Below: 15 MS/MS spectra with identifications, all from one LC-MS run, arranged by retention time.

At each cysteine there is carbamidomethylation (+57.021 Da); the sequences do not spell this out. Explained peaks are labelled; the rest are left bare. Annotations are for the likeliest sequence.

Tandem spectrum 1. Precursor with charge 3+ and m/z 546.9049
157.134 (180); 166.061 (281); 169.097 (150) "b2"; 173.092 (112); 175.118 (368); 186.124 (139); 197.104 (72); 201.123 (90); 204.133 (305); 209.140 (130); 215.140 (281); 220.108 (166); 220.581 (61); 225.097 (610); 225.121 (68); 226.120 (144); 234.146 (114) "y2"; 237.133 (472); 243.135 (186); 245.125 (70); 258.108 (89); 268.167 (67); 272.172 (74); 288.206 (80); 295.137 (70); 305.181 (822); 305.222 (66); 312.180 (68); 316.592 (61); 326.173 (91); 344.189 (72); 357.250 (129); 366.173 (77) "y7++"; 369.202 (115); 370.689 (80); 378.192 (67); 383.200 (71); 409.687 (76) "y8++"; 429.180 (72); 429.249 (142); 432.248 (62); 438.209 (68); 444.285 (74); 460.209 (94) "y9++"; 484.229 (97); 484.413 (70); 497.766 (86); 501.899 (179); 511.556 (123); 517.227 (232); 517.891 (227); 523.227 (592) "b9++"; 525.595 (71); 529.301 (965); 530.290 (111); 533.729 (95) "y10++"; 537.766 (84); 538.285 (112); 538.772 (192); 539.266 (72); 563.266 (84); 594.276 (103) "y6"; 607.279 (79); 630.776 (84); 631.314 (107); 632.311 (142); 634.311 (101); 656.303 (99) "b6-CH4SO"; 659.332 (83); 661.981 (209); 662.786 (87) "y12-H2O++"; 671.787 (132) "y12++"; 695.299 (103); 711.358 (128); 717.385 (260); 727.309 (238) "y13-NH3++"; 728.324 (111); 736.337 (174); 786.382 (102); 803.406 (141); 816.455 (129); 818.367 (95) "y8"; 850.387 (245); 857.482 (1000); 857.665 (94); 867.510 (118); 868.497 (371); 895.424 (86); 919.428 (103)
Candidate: APQEFM(ox)TSHSESGSK (fairly confident)
Mods: oxidation on M6
Elemental formula: C67H103N19O27S
Precursor error: -3.8 ppm
Cleavages seen: 8 of 14
Measured neutral mass: 1637.693 Da
Order not fixed by the main ion series: A1-P2, E4-F5, S10-G13, S14-K15

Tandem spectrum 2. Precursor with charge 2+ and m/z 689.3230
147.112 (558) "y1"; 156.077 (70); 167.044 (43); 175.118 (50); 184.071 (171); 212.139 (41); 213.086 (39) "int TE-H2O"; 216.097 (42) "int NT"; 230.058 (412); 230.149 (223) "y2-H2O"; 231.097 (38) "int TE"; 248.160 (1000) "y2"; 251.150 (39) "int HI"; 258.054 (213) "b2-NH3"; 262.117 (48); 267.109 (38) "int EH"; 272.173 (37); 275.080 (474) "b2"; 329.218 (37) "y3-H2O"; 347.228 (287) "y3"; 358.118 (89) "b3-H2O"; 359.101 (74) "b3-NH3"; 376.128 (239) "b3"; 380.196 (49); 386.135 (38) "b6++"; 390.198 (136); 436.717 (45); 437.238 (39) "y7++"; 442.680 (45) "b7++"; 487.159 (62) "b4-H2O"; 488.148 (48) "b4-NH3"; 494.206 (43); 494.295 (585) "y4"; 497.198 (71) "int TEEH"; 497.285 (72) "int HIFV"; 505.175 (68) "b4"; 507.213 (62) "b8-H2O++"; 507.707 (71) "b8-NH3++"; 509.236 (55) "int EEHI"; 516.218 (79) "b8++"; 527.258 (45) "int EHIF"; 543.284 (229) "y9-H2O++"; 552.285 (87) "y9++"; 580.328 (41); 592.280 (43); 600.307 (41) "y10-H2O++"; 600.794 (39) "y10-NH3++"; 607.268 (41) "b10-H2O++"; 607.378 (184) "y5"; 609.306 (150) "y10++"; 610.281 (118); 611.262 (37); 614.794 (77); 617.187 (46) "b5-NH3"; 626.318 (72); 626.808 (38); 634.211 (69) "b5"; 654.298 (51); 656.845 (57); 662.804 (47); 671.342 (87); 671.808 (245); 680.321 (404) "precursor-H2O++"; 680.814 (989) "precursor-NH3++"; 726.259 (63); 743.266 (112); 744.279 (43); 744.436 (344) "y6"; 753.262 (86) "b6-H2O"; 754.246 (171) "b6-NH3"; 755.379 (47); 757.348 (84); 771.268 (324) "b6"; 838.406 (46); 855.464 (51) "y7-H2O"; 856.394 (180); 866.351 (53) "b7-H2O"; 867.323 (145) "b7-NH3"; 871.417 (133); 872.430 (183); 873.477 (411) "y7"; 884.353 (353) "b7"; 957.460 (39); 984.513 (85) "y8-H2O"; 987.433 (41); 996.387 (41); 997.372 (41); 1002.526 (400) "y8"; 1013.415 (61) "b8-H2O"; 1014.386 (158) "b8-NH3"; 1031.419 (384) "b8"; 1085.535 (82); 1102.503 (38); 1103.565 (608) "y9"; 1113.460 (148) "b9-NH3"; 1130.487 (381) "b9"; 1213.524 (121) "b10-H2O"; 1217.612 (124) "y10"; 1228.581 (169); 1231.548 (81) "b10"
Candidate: CNTEEHIFVTK (confident)
Mods: only the fixed ones
Elemental formula: C59H92N16O20S
Precursor error: -5.8 ppm
Cleavages seen: 10 of 10
Measured neutral mass: 1376.631 Da
Order not fixed by the main ion series: none

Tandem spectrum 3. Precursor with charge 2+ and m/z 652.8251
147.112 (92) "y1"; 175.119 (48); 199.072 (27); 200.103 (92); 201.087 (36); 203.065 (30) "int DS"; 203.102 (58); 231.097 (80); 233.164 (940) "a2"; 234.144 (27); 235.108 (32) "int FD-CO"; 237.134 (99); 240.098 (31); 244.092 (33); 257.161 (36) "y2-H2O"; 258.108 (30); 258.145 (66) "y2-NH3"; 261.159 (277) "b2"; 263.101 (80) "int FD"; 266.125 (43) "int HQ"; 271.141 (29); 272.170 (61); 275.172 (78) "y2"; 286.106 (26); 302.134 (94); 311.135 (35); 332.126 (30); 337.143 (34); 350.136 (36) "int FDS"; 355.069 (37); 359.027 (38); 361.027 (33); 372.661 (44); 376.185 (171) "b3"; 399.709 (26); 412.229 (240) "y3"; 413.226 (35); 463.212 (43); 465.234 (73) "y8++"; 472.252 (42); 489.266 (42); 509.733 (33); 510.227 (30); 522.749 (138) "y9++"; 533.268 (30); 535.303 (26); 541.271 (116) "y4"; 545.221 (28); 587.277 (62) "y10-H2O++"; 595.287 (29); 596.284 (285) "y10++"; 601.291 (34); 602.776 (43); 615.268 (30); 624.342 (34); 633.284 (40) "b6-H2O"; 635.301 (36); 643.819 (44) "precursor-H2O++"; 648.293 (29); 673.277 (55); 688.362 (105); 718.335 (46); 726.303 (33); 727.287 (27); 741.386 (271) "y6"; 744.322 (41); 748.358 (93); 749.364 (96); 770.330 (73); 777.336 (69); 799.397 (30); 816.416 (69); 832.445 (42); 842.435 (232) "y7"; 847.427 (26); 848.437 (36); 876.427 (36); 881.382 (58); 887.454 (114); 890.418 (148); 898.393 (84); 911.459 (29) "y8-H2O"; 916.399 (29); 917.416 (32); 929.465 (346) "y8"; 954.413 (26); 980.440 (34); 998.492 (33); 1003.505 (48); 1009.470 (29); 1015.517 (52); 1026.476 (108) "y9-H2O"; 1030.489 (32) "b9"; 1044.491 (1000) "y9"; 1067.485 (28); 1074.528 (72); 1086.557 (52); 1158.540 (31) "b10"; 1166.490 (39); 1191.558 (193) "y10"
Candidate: LFDSTSLEHQK (confident)
Mods: none
Elemental formula: C57H89N15O20
Precursor error: -4.0 ppm
Cleavages seen: 9 of 10
Measured neutral mass: 1303.636 Da
Order not fixed by the main ion series: S6-L7
Another precursor seems to contribute: TEAILEDEQTR, charge 2, m/z 652.82; its peaks: 175.119: y1, 231.097: b2, 302.134: b3, 533.268: y4, 648.293: y5, 777.336: y6, 890.418: y7, 1003.505: y8

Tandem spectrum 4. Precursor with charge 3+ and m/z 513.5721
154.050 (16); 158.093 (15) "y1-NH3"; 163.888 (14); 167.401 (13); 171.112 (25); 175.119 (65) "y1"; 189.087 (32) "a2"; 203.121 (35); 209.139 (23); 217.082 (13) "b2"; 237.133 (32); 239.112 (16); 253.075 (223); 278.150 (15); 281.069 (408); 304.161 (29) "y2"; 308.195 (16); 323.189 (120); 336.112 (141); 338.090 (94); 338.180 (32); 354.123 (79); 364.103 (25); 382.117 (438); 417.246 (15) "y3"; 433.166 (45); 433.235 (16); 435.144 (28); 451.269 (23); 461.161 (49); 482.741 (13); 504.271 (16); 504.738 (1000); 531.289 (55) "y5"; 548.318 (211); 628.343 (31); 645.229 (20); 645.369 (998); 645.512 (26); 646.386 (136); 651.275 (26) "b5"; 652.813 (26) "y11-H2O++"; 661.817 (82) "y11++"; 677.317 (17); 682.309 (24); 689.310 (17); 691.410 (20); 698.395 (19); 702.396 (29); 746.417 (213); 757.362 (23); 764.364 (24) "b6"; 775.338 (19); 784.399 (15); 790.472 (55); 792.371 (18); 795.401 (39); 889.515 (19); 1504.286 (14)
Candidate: SEYRDLEDGGLER (fairly confident)
Mods: none
Elemental formula: C63H99N19O26
Precursor error: -4.1 ppm
Cleavages seen: 7 of 12
Measured neutral mass: 1537.694 Da
Order not fixed by the main ion series: S1-E2, Y3-D5, E7-D8

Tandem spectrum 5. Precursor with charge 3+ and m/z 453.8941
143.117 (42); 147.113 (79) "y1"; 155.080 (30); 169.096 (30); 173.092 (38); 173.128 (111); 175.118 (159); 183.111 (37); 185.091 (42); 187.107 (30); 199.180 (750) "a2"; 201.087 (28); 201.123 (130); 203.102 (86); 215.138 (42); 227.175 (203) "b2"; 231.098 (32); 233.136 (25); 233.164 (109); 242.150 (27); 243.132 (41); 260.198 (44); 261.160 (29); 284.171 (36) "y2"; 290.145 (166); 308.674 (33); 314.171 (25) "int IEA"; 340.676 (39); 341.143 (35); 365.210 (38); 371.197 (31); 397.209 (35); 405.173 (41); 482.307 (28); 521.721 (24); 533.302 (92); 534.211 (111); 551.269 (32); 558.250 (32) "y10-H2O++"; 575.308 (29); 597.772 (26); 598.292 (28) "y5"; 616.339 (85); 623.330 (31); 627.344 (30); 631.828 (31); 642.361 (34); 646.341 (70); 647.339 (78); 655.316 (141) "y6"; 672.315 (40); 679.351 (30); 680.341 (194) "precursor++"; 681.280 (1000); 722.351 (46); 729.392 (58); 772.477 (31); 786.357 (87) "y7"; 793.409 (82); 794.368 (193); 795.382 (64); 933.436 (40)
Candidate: IIEAFMGQGEHK (confident)
Mods: none
Elemental formula: C60H94N16O18S
Precursor error: -3.5 ppm
Cleavages seen: 6 of 11
Measured neutral mass: 1358.660 Da
Order not fixed by the main ion series: E3-F5, Q8-E10
Another precursor seems to contribute: IIFEDDR, charge 2, m/z 454.23; its peaks: 175.118: y1, 290.145: y2, 405.173: y3, 534.211: y4, 681.280: y5, 794.368: y6

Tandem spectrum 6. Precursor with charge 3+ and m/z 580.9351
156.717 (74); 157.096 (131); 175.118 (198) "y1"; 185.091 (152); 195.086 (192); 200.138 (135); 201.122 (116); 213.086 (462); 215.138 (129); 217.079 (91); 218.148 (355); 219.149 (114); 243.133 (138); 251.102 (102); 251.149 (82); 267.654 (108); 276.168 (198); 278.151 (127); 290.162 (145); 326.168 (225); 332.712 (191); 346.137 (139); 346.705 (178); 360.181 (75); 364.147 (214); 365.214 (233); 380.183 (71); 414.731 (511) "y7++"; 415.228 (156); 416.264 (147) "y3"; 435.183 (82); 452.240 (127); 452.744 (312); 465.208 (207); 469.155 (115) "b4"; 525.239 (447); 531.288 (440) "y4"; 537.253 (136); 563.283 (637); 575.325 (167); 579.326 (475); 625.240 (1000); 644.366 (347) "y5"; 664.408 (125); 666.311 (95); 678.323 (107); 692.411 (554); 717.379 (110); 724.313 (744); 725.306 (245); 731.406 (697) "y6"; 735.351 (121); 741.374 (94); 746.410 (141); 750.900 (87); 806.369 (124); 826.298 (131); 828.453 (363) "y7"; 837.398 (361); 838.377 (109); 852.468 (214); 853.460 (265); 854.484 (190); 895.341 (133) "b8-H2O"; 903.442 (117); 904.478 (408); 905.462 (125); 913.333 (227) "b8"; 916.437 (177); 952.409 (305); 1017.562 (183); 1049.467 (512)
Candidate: NCGHLEDSPSLDQLR (confident)
Mods: only the fixed ones
Elemental formula: C70H113N23O27S
Precursor error: -3.6 ppm
Cleavages seen: 7 of 14
Measured neutral mass: 1739.783 Da
Order not fixed by the main ion series: N1-H4, L5-S8, Q13-L14
Another precursor seems to contribute: KAHEILPDLVCCSAK, charge 3, m/z 580.96; its peaks: 200.138: b2, 218.148: y2, 465.208: y4, 579.326: b5, 625.240: y5, 724.313: y6, 1017.562: b9, 1049.467: y9

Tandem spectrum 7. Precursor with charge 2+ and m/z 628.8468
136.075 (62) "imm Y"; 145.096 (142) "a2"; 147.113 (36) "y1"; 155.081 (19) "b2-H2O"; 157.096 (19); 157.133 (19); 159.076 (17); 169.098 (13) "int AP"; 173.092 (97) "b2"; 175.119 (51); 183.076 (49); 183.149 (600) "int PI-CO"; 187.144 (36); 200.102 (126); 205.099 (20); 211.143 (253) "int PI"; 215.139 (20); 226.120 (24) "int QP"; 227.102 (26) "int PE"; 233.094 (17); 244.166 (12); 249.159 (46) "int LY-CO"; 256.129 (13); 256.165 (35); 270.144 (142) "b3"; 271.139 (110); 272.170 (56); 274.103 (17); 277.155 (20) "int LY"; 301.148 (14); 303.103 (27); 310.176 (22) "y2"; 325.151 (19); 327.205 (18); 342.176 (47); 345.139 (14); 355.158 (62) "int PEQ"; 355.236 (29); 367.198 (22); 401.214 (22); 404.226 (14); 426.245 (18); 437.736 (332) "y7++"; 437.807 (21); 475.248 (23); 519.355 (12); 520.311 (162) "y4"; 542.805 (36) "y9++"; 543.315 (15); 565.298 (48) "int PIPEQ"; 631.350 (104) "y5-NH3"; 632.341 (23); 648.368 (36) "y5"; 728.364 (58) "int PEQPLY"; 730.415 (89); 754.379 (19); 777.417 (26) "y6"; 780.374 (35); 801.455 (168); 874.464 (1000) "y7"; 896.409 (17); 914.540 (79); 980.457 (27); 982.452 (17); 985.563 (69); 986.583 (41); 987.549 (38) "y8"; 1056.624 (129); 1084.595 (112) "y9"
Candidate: TAPIPEQPLYK (confident)
Mods: none
Elemental formula: C59H93N13O17
Precursor error: -1.7 ppm
Cleavages seen: 8 of 10
Measured neutral mass: 1255.679 Da
Order not fixed by the main ion series: T1-A2, P8-L9

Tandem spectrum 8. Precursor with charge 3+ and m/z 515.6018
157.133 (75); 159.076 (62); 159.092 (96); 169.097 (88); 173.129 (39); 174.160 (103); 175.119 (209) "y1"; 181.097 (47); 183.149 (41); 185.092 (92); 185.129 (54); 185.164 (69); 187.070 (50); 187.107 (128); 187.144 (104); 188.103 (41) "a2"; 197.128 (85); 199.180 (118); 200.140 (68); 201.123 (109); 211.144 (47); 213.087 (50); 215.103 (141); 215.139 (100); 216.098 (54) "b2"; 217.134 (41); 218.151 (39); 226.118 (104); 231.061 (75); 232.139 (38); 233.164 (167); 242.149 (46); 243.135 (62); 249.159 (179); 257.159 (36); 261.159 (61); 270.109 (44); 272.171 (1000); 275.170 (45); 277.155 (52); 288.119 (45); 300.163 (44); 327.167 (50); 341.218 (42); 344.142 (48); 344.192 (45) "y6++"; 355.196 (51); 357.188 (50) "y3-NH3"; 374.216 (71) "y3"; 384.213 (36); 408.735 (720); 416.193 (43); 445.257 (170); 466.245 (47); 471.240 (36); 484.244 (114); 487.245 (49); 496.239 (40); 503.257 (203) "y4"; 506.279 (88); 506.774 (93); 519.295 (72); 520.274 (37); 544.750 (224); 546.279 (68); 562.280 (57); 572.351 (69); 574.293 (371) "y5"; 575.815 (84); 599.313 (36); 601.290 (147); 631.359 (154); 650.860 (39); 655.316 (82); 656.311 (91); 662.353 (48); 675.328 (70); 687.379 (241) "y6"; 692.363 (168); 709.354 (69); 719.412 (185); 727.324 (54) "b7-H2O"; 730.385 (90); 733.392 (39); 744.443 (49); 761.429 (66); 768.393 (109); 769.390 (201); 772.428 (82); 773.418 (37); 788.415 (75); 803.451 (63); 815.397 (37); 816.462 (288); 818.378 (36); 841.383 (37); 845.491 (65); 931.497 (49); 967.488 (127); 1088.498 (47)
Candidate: NTIEETGILAEQAR (fairly confident)
Mods: none
Elemental formula: C64H109N19O25
Precursor error: -0.4 ppm
Cleavages seen: 6 of 13
Measured neutral mass: 1543.784 Da
Order not fixed by the main ion series: N1-T2, I3-I8, Q12-A13

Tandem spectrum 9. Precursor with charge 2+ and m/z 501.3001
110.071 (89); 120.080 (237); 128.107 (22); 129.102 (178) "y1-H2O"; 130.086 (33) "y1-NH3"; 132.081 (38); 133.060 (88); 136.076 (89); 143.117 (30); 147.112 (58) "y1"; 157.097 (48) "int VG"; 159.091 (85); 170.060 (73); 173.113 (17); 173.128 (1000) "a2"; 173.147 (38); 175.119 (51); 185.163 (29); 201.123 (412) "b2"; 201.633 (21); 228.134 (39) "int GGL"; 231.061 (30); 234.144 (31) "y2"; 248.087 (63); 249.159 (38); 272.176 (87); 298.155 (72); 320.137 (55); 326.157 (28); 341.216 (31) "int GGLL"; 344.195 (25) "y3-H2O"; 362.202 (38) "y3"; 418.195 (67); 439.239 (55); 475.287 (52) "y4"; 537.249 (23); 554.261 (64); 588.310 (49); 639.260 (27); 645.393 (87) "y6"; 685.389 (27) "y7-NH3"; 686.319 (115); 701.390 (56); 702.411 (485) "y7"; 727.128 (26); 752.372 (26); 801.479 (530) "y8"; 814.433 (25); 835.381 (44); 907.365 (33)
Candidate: SIVGGLLQSK (confident)
Mods: none
Elemental formula: C44H80N12O14
Precursor error: -6.0 ppm
Cleavages seen: 7 of 9
Measured neutral mass: 1000.586 Da
Order not fixed by the main ion series: S1-I2, G5-L6

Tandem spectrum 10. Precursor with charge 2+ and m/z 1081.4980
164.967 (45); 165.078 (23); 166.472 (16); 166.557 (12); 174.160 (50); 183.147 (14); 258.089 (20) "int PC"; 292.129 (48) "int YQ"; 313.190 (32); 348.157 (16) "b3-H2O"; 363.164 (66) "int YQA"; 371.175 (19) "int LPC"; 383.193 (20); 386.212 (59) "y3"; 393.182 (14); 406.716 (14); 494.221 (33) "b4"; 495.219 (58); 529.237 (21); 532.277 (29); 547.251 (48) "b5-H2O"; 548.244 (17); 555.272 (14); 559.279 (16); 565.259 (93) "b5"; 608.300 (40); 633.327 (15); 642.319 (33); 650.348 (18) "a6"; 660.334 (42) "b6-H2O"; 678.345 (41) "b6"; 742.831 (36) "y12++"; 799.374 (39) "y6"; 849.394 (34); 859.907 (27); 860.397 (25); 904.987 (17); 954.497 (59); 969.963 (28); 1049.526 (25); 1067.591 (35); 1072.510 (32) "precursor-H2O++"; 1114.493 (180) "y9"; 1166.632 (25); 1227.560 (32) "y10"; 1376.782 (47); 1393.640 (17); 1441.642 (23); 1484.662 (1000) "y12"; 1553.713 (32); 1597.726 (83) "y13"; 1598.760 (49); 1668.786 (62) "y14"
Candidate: TTYQALPCLPSMYSYPNR (fairly confident)
Mods: only the fixed ones
Elemental formula: C96H144N24O29S2
Precursor error: -7.3 ppm
Cleavages seen: 7 of 17
Measured neutral mass: 2160.981 Da
Order not fixed by the main ion series: T1-Q4, P7-C8, P10-M12, Y13-Y15, P16-R18

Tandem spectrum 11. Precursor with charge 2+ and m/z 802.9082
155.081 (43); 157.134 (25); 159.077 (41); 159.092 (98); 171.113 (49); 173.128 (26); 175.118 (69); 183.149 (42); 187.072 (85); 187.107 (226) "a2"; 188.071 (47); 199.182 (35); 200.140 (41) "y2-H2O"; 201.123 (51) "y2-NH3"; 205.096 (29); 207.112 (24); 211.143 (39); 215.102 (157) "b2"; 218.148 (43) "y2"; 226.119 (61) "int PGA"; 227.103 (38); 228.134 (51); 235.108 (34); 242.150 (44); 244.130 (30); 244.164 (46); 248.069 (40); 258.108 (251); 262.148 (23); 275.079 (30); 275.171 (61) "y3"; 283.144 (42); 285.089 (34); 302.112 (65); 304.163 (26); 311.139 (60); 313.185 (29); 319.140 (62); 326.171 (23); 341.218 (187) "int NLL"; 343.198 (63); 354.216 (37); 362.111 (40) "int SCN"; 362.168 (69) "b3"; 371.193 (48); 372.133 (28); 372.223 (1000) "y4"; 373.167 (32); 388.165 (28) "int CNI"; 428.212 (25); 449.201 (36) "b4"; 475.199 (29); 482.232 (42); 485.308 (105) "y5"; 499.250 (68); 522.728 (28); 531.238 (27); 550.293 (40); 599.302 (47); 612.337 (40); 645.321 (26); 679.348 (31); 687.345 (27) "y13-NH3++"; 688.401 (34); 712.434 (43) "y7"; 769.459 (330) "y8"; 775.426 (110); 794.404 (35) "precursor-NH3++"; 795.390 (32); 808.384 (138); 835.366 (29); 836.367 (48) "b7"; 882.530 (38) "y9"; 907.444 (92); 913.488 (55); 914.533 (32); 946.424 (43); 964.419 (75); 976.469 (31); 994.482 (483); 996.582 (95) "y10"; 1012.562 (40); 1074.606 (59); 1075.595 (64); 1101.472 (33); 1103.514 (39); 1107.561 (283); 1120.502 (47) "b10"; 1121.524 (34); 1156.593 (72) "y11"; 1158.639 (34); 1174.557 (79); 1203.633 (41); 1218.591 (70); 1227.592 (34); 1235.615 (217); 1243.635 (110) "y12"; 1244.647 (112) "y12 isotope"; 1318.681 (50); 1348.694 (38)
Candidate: DVFSCNIGNLLPGAK (confident)
Mods: only the fixed ones
Elemental formula: C70H113N19O22S
Precursor error: -0.6 ppm
Cleavages seen: 11 of 14
Measured neutral mass: 1603.802 Da
Order not fixed by the main ion series: D1-V2, N9-L10, A14-K15
Another precursor seems to contribute: ADALQLSVEEFVER, charge 2, m/z 803.40; its peaks: 175.118: y1, 187.072: b2, 258.108: b3, 304.163: y2, 371.193: b4, 499.250: b5, 550.293: y4, 612.337: b6, 808.384: y6, 907.444: y7, 994.482: y8, 1107.561: y9, 1235.615: y10

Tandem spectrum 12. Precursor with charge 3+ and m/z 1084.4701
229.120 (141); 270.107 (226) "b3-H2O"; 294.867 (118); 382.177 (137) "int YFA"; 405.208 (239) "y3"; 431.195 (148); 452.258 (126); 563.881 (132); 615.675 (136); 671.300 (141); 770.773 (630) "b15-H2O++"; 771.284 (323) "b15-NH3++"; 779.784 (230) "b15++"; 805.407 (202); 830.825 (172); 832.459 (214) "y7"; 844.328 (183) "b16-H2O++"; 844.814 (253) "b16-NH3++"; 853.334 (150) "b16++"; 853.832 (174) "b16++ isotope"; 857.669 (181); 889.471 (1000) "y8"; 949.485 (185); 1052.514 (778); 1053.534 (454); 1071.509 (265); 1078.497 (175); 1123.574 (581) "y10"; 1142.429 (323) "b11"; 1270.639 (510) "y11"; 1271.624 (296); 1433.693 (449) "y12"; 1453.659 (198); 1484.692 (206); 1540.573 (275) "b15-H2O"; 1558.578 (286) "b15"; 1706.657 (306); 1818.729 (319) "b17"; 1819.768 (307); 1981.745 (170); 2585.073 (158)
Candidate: (ac)-ASSGCEDHAGQEGETFLYFAYGSNLLTER (fairly confident)
Mods: acetylation on the N-terminus
Elemental formula: C140H203N37O51S
Precursor error: -8.1 ppm
Cleavages seen: 9 of 28
Measured neutral mass: 3250.388 Da
Order not fixed by the main ion series: A1-Q11, E12-T15, A20-Y21, S23-L26, T27-R29

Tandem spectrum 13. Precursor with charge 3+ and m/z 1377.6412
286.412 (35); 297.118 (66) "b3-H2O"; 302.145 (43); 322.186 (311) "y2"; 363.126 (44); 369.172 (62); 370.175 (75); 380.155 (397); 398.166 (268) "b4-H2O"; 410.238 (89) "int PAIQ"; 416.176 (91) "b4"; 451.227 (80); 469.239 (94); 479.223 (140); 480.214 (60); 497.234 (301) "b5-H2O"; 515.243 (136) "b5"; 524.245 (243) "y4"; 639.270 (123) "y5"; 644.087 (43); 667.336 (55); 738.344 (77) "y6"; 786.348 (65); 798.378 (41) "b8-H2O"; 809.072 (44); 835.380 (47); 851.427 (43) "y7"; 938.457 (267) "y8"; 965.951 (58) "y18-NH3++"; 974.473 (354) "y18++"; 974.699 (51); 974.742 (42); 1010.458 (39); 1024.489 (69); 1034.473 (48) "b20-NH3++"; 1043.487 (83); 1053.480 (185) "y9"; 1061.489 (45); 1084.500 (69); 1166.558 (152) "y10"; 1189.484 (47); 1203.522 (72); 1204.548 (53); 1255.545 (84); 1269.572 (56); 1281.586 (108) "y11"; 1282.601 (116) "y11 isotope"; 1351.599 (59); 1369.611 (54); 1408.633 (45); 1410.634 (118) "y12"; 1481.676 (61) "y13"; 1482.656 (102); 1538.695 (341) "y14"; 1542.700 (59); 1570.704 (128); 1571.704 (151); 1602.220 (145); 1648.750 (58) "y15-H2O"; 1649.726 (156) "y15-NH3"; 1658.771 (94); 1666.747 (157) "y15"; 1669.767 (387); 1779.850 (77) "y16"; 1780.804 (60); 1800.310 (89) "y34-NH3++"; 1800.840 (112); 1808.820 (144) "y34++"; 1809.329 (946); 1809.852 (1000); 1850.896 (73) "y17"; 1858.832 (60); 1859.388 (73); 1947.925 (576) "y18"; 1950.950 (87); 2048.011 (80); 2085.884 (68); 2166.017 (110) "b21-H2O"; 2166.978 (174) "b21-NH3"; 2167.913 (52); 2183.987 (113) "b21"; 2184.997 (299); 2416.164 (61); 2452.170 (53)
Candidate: EQGTVPGFIGFGTSHSDFGYVPAIQGAEDIDSLVDSDFR (fairly confident)
Mods: none
Elemental formula: C184H268N46O63
Precursor error: -4.0 ppm
Cleavages seen: 18 of 38
Measured neutral mass: 4129.902 Da
Order not fixed by the main ion series: E1-T4, P6-V21, S36-D37, F38-R39

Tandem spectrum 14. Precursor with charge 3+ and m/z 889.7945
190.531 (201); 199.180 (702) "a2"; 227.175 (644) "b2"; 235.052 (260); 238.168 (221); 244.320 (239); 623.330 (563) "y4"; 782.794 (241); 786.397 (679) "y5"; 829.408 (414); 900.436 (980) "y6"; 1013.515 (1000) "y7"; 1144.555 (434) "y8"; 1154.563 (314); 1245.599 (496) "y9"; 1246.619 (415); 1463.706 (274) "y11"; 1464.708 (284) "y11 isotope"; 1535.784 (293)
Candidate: LLYPYLAWLAFATMLNYYVWR (fairly confident)
Mods: none
Elemental formula: C135H187N27O28S
Precursor error: -5.4 ppm
Cleavages seen: 8 of 20
Measured neutral mass: 2666.362 Da
Order not fixed by the main ion series: Y3-A10, F11-A12, Y18-R21

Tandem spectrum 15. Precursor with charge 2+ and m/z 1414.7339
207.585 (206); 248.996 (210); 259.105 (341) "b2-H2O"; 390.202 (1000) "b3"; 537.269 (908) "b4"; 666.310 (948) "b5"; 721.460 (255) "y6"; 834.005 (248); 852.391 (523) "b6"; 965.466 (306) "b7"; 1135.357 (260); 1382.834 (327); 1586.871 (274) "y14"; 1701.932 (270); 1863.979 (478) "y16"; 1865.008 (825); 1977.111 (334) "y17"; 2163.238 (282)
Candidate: (ac)-SFIFEWIYNGFSSVLQFLGLYKK (fairly confident)
Mods: acetylation on the N-terminus
Elemental formula: C141H198N28O34
Precursor error: -3.3 ppm
Cleavages seen: 7 of 22
Measured neutral mass: 2827.453 Da
Order not fixed by the main ion series: S1-I3, Y8-N9, G10-F17, L18-K23

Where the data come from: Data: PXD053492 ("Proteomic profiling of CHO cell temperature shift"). Sample species: Cricetulus griseus. Sample details: strain: CHO-K1 (monoclonal antibody producing); material: cells; medium: SFM-II; treatment: temperature shift to 31 °C. The proteins underwent trypsin digestion. Precursors were fragmented using HCD; instrument: Orbitrap Eclipse.